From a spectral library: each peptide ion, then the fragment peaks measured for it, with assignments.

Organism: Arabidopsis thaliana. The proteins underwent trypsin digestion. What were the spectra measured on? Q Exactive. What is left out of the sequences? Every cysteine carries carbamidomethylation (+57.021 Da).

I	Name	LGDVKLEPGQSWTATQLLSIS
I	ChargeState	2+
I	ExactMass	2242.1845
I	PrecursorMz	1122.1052
357.2219;103
385.2082;97 "b4"
470.3061;56
513.3088;117 "b5"
528.2468;62
556.2576;58 "int PGQSW"
585.3232;40
596.3373;32
608.3830;61 "b6-H2O"
626.3918;204 "b6"
639.2903;54
642.3466;96
646.8373;40 "b12-H2O++"
657.3023;92 "int PGQSWT"
697.8645;46 "b13-NH3++"
706.3666;104 "b13++"
710.3309;56
721.3731;39
728.3437;71
732.8828;115 "b14-H2O++"
737.4247;34 "b7-H2O"
741.8836;45 "b14++"
755.4380;1000 "b7"
770.4005;65
774.3983;78
783.3996;169 "b15-H2O++"
791.9195;148
800.9219;67
811.3735;132
823.4898;57
829.3931;99
838.9369;32
842.4557;32
847.4321;264 "b16-H2O++"
852.4872;33 "b8"
856.4408;329 "b16++"
883.4779;43
890.4695;75
903.9776;170 "b17-H2O++"
912.9825;535 "b17++"
926.4876;81
937.5510;44
939.4402;123
957.4508;208
969.5227;99 "b18++"
995.5428;52
1004.5378;127 "b19-NH3++"
1013.5468;44
1025.5317;45
1037.5679;243 "b10"
1053.5033;57
1070.5344;325
1165.6049;103
1183.6198;254
1252.6447;181
1310.6783;421 "b12"
1393.1949;297
1411.7347;313 "b13"
1482.7729;346 "b14"
1488.7958;158 "y14"
1583.8199;273 "b15"
1824.9620;329 "b17"
Confidence: 99%